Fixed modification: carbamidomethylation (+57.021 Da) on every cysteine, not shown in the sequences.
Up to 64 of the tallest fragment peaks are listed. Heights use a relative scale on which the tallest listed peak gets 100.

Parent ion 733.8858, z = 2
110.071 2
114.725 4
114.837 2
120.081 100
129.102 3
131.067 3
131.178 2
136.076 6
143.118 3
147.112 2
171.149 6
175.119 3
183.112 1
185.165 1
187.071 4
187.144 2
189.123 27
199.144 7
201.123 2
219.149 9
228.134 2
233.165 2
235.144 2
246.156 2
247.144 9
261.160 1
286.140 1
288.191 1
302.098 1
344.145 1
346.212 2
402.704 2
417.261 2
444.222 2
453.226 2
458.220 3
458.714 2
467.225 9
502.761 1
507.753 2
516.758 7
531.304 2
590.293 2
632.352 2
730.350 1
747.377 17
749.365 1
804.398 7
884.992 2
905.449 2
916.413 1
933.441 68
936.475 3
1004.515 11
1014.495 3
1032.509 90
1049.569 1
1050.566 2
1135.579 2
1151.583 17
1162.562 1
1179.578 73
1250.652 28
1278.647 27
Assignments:
- 120.081: F immonium
- 171.149: internal VV-28
- 187.071: internal GE
- 189.123: y2
- 199.144: internal VV
- 219.149: internal VF-28
- 233.165: internal LF-28
- 247.144: internal VF
- 261.160: internal LF
- 286.140: internal GEV
- 288.191: y3
- 302.098: internal DGE
- 346.212: internal VFV
- 402.704: b7(2+)
- 417.261: b3
- 458.220: b8-18(2+)
- 458.714: b8-17(2+)
- 467.225: b8(2+)
- 507.753: b9-18(2+)
- 516.758: b9(2+)
- 531.304: b4
- 590.293: b10(2+)
- 632.352: b5
- 730.350: b6-17
- 747.377: b6
- 804.398: b7
- 905.449: a8
- 916.413: b8-17
- 933.441: b8
- 936.475: y9
- 1004.515: a9
- 1014.495: b9-18
- 1032.509: b9
- 1151.583: a10
- 1162.562: b10-17
- 1179.578: b10
- 1250.652: a11
- 1278.647: b11
Proposed peptides: {"RLFNTDGEVFVVA": "99%"}
Modified residues: none; Calculated mass: 1465.7565 Da; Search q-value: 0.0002; Measured neutral mass: 1465.757 Da; Residues whose order the peaks leave open: R1-F3, V12-A13

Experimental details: Proteins were proteolysed with trypsin. Spectra from Orbitrap Exploris 480, fragmentation method HCD.